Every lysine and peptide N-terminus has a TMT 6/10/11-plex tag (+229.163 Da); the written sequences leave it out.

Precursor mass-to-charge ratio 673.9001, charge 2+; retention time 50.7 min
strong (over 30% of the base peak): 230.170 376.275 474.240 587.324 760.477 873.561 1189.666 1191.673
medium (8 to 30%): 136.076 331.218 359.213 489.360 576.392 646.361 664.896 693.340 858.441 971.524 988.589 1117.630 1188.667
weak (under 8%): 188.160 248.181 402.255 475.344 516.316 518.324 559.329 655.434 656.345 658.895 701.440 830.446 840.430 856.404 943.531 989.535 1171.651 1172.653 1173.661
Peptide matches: {"EDLSPSLK": "near certain"}
Precursor error: -0.2 ppm
Share of listed intensity explained: 69%
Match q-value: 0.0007
Protein: ORF (ORF, Q8I7Q1)
Organism: Drosophila melanogaster
Observed mass: 1345.786 Da
Order not shown by the fragments: S4-P5
Fragment ions: y1 376.28; y2 489.36; y3 576.39; y5 760.48; y6 873.56; y7 988.59; b1 359.21; b2 474.24; b3 587.32; b6 858.44; b7 971.52; y4-H2O 655.43; b4-H2O 656.35; b6-H2O 840.43; a1 331.22; a3 559.33; a6 830.45; a7 943.53; p-H2O++ 664.90; cleaved tag 230.17

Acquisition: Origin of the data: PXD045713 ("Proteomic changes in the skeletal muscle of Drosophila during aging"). The sample derives from Drosophila melanogaster. Proteolysis: trypsin. Acquisition details: instrument Orbitrap Fusion, fragmentation HCD.